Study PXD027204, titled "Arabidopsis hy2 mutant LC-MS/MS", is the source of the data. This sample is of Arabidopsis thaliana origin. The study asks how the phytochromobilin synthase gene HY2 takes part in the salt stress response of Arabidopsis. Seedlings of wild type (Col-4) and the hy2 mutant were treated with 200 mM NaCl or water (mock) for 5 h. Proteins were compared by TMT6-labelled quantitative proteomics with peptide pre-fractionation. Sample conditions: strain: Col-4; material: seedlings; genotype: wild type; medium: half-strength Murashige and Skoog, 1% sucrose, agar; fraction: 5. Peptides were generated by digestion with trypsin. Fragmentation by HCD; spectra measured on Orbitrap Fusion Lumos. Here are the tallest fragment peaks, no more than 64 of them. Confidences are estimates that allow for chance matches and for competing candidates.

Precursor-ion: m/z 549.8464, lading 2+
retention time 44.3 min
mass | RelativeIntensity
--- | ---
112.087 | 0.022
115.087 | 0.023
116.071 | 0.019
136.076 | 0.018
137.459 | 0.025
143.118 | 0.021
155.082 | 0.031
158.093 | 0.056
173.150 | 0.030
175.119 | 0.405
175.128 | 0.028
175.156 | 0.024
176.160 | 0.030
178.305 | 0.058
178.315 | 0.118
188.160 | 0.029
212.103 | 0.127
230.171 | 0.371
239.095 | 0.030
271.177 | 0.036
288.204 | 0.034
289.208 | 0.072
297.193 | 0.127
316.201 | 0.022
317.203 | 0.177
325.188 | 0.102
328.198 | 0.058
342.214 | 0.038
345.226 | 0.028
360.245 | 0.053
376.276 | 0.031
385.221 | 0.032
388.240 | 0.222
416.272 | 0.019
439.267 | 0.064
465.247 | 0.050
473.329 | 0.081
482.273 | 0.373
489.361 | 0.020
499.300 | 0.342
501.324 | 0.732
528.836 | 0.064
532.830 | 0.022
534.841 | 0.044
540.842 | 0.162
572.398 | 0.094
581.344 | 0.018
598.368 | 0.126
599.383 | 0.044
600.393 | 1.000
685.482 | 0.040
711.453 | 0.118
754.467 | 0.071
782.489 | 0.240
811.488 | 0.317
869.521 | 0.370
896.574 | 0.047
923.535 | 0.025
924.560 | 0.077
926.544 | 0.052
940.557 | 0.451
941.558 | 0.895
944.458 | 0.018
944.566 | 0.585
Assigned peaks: 600.393 [b4], 501.324 [b3], 175.119 [y1], 482.273 [y5-NH3], 230.171 [tag ion], 499.300 [y5], 811.488 [b7], 782.489 [y8], 388.240 [b2], 317.203 [b1], 540.842 [precursor-H2O++], 212.103 [internal-PGG], 598.368 [y6], 711.453 [y7], 325.188 [internal-PGGI], 572.398 [a4], 473.329 [a3], 289.208 [a1], 754.467 [b6], 328.198 [y3-NH3], 158.093 [y1-NH3], 360.245 [a2], 271.177 [y2-NH3], 288.204 [y2], 385.221 [y4-NH3], 155.082 [internal-PG], 345.226 [y3], 112.087 [imm. R-NH3], 581.344 [y6-NH3]
Peptide matches:
1. (tmt)-SALVPGGIR 0.99
PTMs: a TMT 6/10/11-plex tag on the N-terminus; Calculated mass: 1097.6760 Da; Mass error: +2.1 ppm; Intensity explained: 61%; Cleavages seen: 7 of 8; Precursor neutral mass: 1097.678 Da; Residues the ladder does not order: P5-G6